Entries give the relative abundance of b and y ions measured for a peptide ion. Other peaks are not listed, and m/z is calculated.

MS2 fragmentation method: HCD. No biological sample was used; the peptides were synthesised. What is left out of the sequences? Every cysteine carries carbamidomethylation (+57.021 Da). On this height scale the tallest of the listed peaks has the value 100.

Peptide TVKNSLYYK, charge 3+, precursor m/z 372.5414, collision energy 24
mz=147.113 int=35 [y1]
mz=155.592 int=1 [y2^2]
mz=201.123 int=15 [b2]
mz=222.134 int=1 [b4^2]
mz=237.123 int=7 [y3^2]
mz=265.650 int=4 [b5^2]
mz=293.665 int=2 [y4^2]
mz=310.176 int=43 [y2]
mz=322.192 int=1 [b6^2]
mz=329.218 int=1 [b3]
mz=337.181 int=1 [y5^2]
mz=394.203 int=1 [y6^2]
mz=443.261 int=9 [b4]
mz=458.250 int=41 [y7^2]
mz=473.239 int=100 [y3]
mz=507.785 int=15 [y8^2]
mz=530.293 int=33 [b5]
mz=586.324 int=7 [y4]
mz=643.377 int=4 [b6]
mz=673.356 int=5 [y5]
mz=787.398 int=16 [y6]
mz=806.441 int=1 [b7]
mz=915.493 int=1 [y7]

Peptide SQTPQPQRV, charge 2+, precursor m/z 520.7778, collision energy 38
mz=118.086 int=1 [y1]
mz=216.098 int=57 [b2]
mz=250.153 int=1 [y4^2]
mz=274.187 int=4 [y2]
mz=317.146 int=12 [b3]
mz=362.709 int=8 [y6^2]
mz=402.246 int=2 [y3]
mz=413.233 int=1 [y7^2]
mz=414.198 int=1 [b4]
mz=499.299 int=70 [y4]
mz=627.357 int=10 [y5]
mz=724.410 int=100 [y6]
mz=825.458 int=29 [y7]

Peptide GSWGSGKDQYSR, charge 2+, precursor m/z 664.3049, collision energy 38
mz=175.119 int=27 [y1]
mz=262.151 int=7 [y2]
mz=425.214 int=20 [y3]
mz=427.212 int=6 [y7^2]
mz=470.728 int=7 [y8^2]
mz=499.239 int=17 [y9^2]
mz=553.273 int=60 [y4]
mz=668.300 int=49 [y5]
mz=796.395 int=9 [y6]
mz=853.416 int=39 [y7]
mz=940.448 int=40 [y8]
mz=997.470 int=100 [y9]

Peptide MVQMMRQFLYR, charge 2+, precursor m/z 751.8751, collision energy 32
mz=175.119 int=100 [y1]
mz=231.116 int=33 [b2]
mz=338.182 int=18 [y2]
mz=359.175 int=49 [b3]
mz=451.266 int=15 [y3]
mz=453.211 int=6 [b7^2]
mz=490.215 int=11 [b4]
mz=507.271 int=7 [y7^2]
mz=526.746 int=6 [b8^2]
mz=572.791 int=6 [y8^2]
mz=598.335 int=16 [y4]
mz=636.821 int=10 [y9^2]
mz=686.355 int=6 [y10^2]
mz=726.393 int=33 [y5]
mz=777.357 int=15 [b6]
mz=905.415 int=14 [b7]
mz=1052.484 int=24 [b8]
mz=1165.568 int=39 [b9]
mz=1328.631 int=43 [b10]

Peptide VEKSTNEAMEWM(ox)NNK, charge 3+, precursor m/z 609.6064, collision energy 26
mz=147.113 int=18 [y1]
mz=229.118 int=29 [b2]
mz=261.156 int=10 [y2]
mz=354.660 int=14 [y5^2]
mz=375.199 int=20 [y3]
mz=394.693 int=39 [b7^2]
mz=419.182 int=3 [y6^2]
mz=430.211 int=51 [b8^2]
mz=484.702 int=25 [y7^2]
mz=495.732 int=4 [b9^2]
mz=522.234 int=29 [y4]
mz=560.253 int=21 [b10^2]
mz=653.293 int=3 [b11^2]
mz=659.336 int=12 [b6]
mz=708.313 int=94 [y5]
mz=788.378 int=29 [b7]
mz=799.851 int=20 [y13^2]
mz=837.356 int=100 [y6]
mz=859.416 int=61 [b8]
mz=864.372 int=15 [y14^2]
mz=968.396 int=81 [y7]
mz=990.456 int=21 [b9]
mz=1039.434 int=20 [y8]
mz=1119.499 int=11 [b10]

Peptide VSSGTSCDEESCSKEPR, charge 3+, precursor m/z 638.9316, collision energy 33
mz=175.119 int=6 [y1]
mz=187.108 int=36 [b2]
mz=272.172 int=99 [y2]
mz=401.214 int=21 [y3]
mz=432.206 int=14 [y7^2]
mz=432.209 int=14 [b5]
mz=496.727 int=4 [y8^2]
mz=561.248 int=10 [y9^2]
mz=616.341 int=15 [y5]
mz=618.762 int=16 [y10^2]
mz=698.777 int=39 [y11^2]
mz=742.293 int=91 [y12^2]
mz=776.372 int=12 [y6]
mz=792.817 int=32 [y13^2]
mz=821.328 int=45 [y14^2]
mz=863.404 int=30 [y7]
mz=864.844 int=100 [y15^2]
mz=908.360 int=89 [y16^2]
mz=992.447 int=16 [y8]
mz=1121.489 int=18 [y9]
mz=1236.516 int=20 [y10]
mz=1396.547 int=11 [y11]
mz=1483.579 int=6 [y12]